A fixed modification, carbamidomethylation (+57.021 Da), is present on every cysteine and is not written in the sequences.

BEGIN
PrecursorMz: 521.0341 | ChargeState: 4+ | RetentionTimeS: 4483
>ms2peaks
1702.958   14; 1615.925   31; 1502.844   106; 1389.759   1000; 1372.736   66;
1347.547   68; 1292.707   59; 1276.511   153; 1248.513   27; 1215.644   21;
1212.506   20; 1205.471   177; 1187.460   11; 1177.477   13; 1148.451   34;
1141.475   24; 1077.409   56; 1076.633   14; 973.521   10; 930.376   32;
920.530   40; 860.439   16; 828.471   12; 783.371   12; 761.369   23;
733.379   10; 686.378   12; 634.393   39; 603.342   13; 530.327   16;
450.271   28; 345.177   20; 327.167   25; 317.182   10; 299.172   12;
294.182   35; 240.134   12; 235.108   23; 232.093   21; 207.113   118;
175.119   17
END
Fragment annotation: 175.12 y(1); 530.33 y(4); 920.53 y(8); 1076.63 y(9); 603.34 y(10)++; 1292.71 y(11); 1389.76 y(12); 1502.84 y(13); 1615.93 y(14); 1702.96 y(15); 235.11 b(2); 1372.74 y(12)-NH3; 686.38 y(12)-H2O++; 207.11 a(2); 232.09 SGS internal; 345.18 SGSL internal
Proposed sequence: SFSGSLIPSERPGHVLLER
Estimated confidence: 99%
Modified residues: none
Molecular formula: C92H149N27O28
Theoretical neutral mass: 2080.1065 Da
Bond coverage: 11 of 18
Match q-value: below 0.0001
Precursor neutral mass: 2080.107 Da

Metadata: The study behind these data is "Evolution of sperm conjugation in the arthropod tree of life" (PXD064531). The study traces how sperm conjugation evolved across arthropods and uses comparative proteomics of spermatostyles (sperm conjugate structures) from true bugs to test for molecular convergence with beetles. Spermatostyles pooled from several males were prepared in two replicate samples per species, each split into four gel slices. Experimental condition: organism: Cuerna striata; material: spermatostyles (pooled from several males); extract: SDS-PAGE gel slice, in-gel tryptic digest; fraction: gel slice 3. Proteins were cut into peptides with trypsin. Note that the instrument was Orbitrap Fusion Lumos.